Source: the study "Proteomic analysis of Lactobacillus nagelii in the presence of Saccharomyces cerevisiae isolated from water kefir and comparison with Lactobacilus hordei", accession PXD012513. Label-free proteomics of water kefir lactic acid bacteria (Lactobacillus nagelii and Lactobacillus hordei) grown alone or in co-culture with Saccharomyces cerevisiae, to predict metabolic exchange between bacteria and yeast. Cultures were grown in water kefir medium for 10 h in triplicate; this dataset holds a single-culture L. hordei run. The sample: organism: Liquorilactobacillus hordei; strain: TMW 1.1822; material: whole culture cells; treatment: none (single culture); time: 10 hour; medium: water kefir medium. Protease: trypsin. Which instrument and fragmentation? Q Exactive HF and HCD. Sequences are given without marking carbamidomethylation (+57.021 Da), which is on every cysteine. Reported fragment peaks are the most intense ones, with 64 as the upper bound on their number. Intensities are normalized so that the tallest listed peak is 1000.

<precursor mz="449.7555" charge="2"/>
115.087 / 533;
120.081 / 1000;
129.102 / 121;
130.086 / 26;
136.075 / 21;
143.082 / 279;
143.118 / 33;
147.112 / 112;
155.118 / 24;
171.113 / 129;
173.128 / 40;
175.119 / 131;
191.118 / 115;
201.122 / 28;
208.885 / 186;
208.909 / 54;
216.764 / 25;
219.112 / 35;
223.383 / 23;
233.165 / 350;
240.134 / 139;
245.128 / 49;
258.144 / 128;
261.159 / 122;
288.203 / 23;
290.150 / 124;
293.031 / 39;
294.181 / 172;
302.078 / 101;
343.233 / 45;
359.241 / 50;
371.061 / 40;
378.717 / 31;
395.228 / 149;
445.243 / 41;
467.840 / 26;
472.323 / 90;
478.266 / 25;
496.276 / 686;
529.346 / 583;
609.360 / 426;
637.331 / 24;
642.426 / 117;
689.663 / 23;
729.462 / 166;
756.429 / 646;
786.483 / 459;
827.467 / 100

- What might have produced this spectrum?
  AAFITTFK
Chance of being right: 0.99
Competing matches: nothing close

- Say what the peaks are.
  147.112 -> y1, 294.181 -> y2, 395.228 -> y3, 496.276 -> y4, 609.360 -> y5, 756.429 -> y6, 378.717 -> y6^2, 827.467 -> y7, 143.082 -> b2, 290.150 -> b3, 129.102 -> y1-H2O, 130.086 -> y1-NH3, 478.266 -> y4-H2O, 115.087 -> a2, 191.118 -> int AF-CO, 219.112 -> int AF, 233.165 -> int FI-CO, 261.159 -> int FI, 120.081 -> imm(F)

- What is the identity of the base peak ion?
  Peak m/z 120.081 -> imm(F): the immonium ion of phenylalanine.